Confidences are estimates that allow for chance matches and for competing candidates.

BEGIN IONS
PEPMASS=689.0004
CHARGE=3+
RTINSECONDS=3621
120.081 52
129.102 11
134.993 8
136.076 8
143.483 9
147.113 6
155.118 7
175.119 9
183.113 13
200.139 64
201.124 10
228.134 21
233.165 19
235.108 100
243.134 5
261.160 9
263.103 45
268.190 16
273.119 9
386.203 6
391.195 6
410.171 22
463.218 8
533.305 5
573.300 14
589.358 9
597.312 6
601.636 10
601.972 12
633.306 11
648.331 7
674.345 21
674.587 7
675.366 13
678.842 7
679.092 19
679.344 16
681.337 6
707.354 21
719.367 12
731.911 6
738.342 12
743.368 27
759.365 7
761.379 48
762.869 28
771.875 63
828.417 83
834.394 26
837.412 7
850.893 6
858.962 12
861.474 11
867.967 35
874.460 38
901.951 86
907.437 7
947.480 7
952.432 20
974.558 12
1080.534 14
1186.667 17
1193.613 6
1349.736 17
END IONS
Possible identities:
* DFFIE[Carbamidomethyl]YLKDVNENYAK [70%]
Observed mass: 2063.979 Da
Interpreted peaks: 147.113 = y(1) +K | 738.342 = y(6) | 837.412 = y(7) +V | 952.432 = y(8) +D | 1080.534 = y(9) +K | 1193.613 = y(10) +L | 597.312 = y(10)++ | 678.842 = y(11)++ +Y | 771.875 = y(12)++ +E[Carbamidomethyl] | 828.417 = y(13)++ +I | 901.951 = y(14)++ +F | 601.636 = y(14)+++ | 263.103 = b(2) +DF | 410.171 = b(3) +F | 129.102 = y(1)-H2O | 200.139 = y(2)-H2O | 201.124 = y(2)-NH3 | 762.869 = y(12)-H2O++ | 235.108 = a(2) | 233.165 = internal FI-CO | 261.160 = internal FI | 463.218 = internal IE[Carbamidomethyl]Y | 120.081 = imm(F) | 136.076 = imm(Y) | 601.972 = y(14)+++ M+1

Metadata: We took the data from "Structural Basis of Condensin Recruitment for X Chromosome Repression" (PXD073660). The sample under study is from Caenorhabditis elegans. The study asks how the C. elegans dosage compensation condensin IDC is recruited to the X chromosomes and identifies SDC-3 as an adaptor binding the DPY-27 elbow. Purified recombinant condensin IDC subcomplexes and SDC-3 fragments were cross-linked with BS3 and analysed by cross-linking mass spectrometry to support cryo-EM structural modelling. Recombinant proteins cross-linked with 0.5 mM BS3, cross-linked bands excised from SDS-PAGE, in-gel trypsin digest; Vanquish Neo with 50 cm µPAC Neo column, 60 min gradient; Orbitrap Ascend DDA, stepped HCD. Experimental condition: treatment: BS3 cross-linking; dose: 0.5 mM BS3; extract: in-gel trypsin digest of cross-linked bands. Cleaved with trypsin. These spectra were measured on Orbitrap Ascend.